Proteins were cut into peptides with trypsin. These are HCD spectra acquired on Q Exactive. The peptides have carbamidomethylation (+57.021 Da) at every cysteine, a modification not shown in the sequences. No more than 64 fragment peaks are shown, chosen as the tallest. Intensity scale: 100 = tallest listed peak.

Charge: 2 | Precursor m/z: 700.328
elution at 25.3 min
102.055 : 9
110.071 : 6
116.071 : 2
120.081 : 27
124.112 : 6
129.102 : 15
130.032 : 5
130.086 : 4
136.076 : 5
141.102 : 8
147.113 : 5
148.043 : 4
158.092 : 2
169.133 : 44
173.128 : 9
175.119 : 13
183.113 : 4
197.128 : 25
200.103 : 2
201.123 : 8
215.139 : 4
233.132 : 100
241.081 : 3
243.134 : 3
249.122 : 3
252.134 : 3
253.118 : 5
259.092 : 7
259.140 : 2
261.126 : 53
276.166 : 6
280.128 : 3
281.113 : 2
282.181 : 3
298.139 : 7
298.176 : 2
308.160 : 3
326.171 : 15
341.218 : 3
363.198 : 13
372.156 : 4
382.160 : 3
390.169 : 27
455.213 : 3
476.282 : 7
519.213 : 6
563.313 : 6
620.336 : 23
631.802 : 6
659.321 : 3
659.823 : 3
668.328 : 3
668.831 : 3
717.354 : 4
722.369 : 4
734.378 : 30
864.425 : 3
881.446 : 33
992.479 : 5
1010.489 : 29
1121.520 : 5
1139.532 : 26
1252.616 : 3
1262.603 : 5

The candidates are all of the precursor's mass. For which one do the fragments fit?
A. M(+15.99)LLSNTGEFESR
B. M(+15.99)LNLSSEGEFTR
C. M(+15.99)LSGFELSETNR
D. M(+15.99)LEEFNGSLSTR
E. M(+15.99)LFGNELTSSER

Select D (M(+15.99)LEEFNGSLSTR). Tally of matched b and y ions: 4 for A, 5 for B, 4 for C, 14 for D and 5 for E.

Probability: 0.99
Fragment matches:
m/z 102.055: E immonium
m/z 120.081: F immonium
m/z 158.092: y1-NH3
m/z 173.128: int SL-CO
m/z 175.119: y1
m/z 183.113: int SL-H2O
m/z 197.128: b2-CH4SO
m/z 201.123: int SL
m/z 215.139: int LE-CO
m/z 233.132: a2
m/z 241.081: int EE-H2O
m/z 243.134: int LE
m/z 259.092: int EE
m/z 259.140: y2-NH3
m/z 261.126: b2
m/z 276.166: y2
m/z 326.171: b3-CH4SO
m/z 363.198: y3
m/z 372.156: b3-H2O
m/z 390.169: b3
m/z 455.213: b4-CH4SO
m/z 476.282: y4
m/z 519.213: b4
m/z 563.313: y5
m/z 620.336: y6
m/z 668.328: prec-CH4SO(2+)
m/z 668.831: prec-CH4SO(2+) isotope
m/z 717.354: y7-NH3
m/z 734.378: y7
m/z 864.425: y8-NH3
m/z 881.446: y8
m/z 992.479: y9-H2O
m/z 1010.489: y9
m/z 1121.520: y10-H2O
m/z 1139.532: y10
m/z 1252.616: y11